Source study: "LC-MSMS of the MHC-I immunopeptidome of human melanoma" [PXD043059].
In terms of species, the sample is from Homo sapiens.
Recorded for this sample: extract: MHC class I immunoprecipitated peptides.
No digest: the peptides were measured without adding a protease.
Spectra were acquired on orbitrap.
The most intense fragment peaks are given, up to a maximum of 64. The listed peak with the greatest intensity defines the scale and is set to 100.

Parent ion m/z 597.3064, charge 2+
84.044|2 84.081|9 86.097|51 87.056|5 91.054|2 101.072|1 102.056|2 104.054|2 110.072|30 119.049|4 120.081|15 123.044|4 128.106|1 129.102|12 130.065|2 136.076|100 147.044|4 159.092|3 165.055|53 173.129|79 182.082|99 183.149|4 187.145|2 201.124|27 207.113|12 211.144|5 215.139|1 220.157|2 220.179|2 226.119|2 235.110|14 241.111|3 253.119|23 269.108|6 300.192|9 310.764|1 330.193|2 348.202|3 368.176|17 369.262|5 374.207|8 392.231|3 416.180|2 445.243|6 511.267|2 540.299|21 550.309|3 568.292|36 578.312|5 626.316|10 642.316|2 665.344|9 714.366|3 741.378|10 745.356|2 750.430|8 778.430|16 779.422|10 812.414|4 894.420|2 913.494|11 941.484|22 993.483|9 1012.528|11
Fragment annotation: 86.10 -> imm L/I | 104.05 -> imm M | 110.07 -> imm H | 136.08 -> imm Y | 173.13 -> a2 | 182.08 -> y1 | 183.15 -> internal PI-CO | 201.12 -> b2 | 211.14 -> internal PI | 235.11 -> y2-H2O | 241.11 -> internal MH-CO | 253.12 -> y2 | 269.11 -> internal MH | 300.19 -> b3 | 348.20 -> internal HPI | 368.18 -> internal VMH | 374.21 -> internal PIY | 416.18 -> y3 | 445.24 -> internal PIYA | 511.27 -> internal HPIY | 540.30 -> a5 | 568.29 -> b5 | 626.32 -> y5 | 665.34 -> b6 | 750.43 -> a7 | 778.43 -> b7 | 894.42 -> y7 | 913.49 -> a8 | 941.48 -> b8 | 993.48 -> y8 | 1012.53 -> b9
Leading candidate: SLVMHPIYAY - 99%
Chemical formula: C57H84N12O14S
Share of listed intensity explained: 77%